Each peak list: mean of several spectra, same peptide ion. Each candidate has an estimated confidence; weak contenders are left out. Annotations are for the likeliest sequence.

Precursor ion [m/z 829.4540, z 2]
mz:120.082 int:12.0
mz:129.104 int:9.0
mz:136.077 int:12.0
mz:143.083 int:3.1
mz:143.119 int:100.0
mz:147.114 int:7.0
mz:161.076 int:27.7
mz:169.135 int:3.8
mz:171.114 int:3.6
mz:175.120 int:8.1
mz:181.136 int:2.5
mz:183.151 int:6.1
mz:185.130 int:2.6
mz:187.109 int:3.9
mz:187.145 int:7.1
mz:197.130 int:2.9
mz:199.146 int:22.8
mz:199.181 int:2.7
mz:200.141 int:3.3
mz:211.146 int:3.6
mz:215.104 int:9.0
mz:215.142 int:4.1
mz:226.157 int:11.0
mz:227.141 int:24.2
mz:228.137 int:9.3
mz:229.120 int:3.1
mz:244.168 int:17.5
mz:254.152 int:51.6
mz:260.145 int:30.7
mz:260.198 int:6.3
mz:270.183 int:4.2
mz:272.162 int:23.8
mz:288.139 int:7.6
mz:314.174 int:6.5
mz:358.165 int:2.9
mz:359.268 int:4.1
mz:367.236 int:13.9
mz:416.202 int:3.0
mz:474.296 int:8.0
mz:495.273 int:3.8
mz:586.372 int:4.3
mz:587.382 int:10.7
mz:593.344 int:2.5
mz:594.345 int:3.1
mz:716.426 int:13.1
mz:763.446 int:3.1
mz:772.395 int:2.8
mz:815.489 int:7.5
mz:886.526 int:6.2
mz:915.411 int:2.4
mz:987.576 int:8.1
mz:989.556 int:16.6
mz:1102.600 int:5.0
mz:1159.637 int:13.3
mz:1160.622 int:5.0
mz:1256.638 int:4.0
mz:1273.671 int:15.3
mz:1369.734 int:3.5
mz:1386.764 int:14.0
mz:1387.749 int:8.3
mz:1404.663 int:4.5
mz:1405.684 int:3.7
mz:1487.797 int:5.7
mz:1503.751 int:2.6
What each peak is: 147.114 [y1 +K], 260.198 [y2 +L], 359.268 [y3 +V], 474.296 [y4 +D], 587.382 [y5 +L], 716.426 [y6 +E], 815.489 [y7 +V], 886.526 [y8 +A], 987.576 [y9 +T], 1102.600 [y10 +D], 1159.637 [y11 +G], 1273.671 [y12 +N], 1386.764 [y13 +L], 1487.797 [y14 +T], 171.114 [b1 +(+57.02)-L], 272.162 [b2 +T], 772.395 [b7], 129.104 [y1-H2O], 1256.638 [y12-NH3], 1369.734 [y13-NH3], 254.152 [b2-H2O], 367.236 [b3-H2O], 143.119 [a1], 244.168 [a2], 187.109 [int. DV-CO], 187.145 [int. TL-CO], 197.130 [int. TL-H2O], 200.141 [int. LN-CO], 215.104 [int. DV], 215.142 [int. TL], 228.137 [int. LN], 229.120 [int. VE], 358.165 [int. ELD], 1160.622 [y11 isotope], 1387.749 [y13 isotope]
Leading candidate: (+57.02)-LTLNGDTAVELDVLK - 99%
Modifications: carbamidomethylation on the N-terminus; Calculated mass: 1656.8934 Da; Bonds covered: 14 of 14; Species: Escherichia coli; Stretches of unproven order: none

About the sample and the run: This one is from Escherichia coli. Fragmentation used: HCD.